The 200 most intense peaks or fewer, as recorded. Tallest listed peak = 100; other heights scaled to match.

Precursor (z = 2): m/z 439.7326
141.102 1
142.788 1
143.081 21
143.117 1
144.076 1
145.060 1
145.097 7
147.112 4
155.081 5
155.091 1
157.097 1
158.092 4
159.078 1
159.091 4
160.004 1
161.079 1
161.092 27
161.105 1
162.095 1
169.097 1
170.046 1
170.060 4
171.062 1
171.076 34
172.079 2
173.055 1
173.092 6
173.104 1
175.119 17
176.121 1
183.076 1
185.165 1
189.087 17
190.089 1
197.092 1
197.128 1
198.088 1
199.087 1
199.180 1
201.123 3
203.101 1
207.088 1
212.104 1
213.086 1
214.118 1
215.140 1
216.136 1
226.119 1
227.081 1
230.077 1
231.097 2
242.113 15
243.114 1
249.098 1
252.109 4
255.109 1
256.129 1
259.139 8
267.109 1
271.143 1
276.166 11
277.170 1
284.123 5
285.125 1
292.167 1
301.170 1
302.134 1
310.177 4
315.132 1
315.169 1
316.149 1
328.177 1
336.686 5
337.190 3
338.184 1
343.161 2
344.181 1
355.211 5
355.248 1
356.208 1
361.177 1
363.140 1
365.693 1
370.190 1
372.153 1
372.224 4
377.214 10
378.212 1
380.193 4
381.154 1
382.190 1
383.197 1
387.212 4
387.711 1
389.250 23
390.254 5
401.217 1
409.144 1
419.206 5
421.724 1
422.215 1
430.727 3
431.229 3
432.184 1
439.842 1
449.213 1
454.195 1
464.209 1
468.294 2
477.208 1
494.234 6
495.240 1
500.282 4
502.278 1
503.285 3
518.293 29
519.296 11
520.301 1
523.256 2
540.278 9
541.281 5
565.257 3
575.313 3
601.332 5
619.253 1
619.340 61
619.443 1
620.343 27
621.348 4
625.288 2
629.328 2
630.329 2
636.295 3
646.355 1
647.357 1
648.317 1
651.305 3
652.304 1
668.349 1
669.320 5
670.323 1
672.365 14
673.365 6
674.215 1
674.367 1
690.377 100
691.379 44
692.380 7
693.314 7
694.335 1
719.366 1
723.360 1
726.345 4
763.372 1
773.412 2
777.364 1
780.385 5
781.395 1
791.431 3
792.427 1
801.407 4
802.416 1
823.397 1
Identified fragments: 175.119 -> y1 | 276.166 -> y2 | 389.250 -> y3 | 518.293 -> y4 | 619.340 -> y5 | 310.177 -> y5²⁺ | 690.377 -> y6 | 791.431 -> y7 | 189.087 -> b2 | 158.092 -> y1-NH3 | 259.139 -> y2-NH3 | 372.224 -> y3-NH3 | 500.282 -> y4-H2O | 601.332 -> y5-H2O | 301.170 -> y5-H2O²⁺ | 672.365 -> y6-H2O | 336.686 -> y6-H2O²⁺ | 773.412 -> y7-H2O | 387.212 -> y7-H2O²⁺ | 171.076 -> b2-H2O | 242.113 -> b3-H2O | 343.161 -> b4-H2O | 161.092 -> a2 | 430.727 -> prec-H2O²⁺ | 145.097 -> internal TA-CO | 155.081 -> internal TA-H2O | 173.092 -> internal TA | 197.128 -> internal LT-H2O | 203.101 -> internal TE-CO | 213.086 -> internal TE-H2O | 215.140 -> internal LT | 231.097 -> internal TE | 284.123 -> internal ATE-H2O | 302.134 -> internal ATE | 344.181 -> internal TEL | 162.095 -> a2 isotope | 172.079 -> b2-H2O isotope | 176.121 -> y1 isotope | 190.089 -> b2 isotope | 243.114 -> b3-H2O isotope | 277.170 -> y2 isotope | 285.125 -> internal ATE-H2O isotope | 337.190 -> y6-H2O²⁺ isotope | 387.711 -> y7-H2O²⁺ isotope | 390.254 -> y3 isotope | 431.229 -> prec-H2O²⁺ isotope | 519.296 -> y4 isotope | 520.301 -> y4 2nd isotope | 620.343 -> y5 isotope | 621.348 -> y5 2nd isotope | 673.365 -> y6-H2O isotope | 674.367 -> y6-H2O 2nd isotope | 691.379 -> y6 isotope | 692.380 -> y6 2nd isotope
Candidate: STATELTR, 0.99
Mods: none
Chemical formula: C35H63N11O15
Monoisotopic mass: 877.4505 Da
Matched intensity: 73%
From protein: CheW2 protein (cheW2, Q6MJF0)
Measured neutral mass: 877.451 Da
Probably mixed in: LEHNPGEYTTR/3 at m/z 439.55, with 377.214 -> y3 | 380.193 -> b3 | 494.234 -> b4 | 540.278 -> y4 | 669.320 -> y5 | 726.345 -> y6 | 823.397 -> y7

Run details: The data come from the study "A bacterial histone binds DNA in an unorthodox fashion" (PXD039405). Conditions of this sample: organism: Bdellovibrio bacteriovorus; material: cells; extract: whole cell extract; method: Q Exactive, HCD, 120 min gradient. Proteins were subjected to digestion with trypsin. Ion dissociation was performed by HCD.